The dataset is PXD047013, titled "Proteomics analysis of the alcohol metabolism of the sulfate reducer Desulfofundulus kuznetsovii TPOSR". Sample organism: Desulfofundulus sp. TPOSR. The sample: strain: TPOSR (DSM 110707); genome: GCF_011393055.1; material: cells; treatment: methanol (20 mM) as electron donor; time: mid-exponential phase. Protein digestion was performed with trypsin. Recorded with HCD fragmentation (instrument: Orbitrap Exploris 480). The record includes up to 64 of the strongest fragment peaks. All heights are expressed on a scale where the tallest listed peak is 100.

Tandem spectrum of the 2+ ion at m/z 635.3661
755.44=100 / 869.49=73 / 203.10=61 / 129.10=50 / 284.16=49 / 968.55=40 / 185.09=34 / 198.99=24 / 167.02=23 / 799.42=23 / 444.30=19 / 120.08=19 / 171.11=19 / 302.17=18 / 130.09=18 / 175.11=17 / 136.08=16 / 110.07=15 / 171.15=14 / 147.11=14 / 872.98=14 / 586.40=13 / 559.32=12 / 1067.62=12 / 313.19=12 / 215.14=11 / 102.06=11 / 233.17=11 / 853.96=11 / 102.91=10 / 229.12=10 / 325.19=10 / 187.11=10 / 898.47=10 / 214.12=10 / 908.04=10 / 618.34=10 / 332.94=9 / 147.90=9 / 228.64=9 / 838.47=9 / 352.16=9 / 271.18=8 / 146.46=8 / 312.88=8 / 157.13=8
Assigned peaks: 444.30 -> y4, 559.32 -> y5 +D, 755.44 -> y7 +PV, 869.49 -> y8 +N, 968.55 -> y9 +V, 1067.62 -> y10 +V, 203.10 -> b2 +TT, 302.17 -> b3 +V, 185.09 -> b2-18, 284.16 -> b3-18, 175.11 -> a2, 171.11 -> int. IG, 214.12 -> int. VN, 229.12 -> int. DI, 313.19 -> int. VVN
Proposed sequence: TTVVNPVDIGVR
Confidence: near certain, 99%
PTMs: none | Formula: C55H96N16O18 | Precursor error: +6.9 ppm | Bonds covered: 6 of 11 | Order not fixed by the main ion series: P6-V7, I9-R12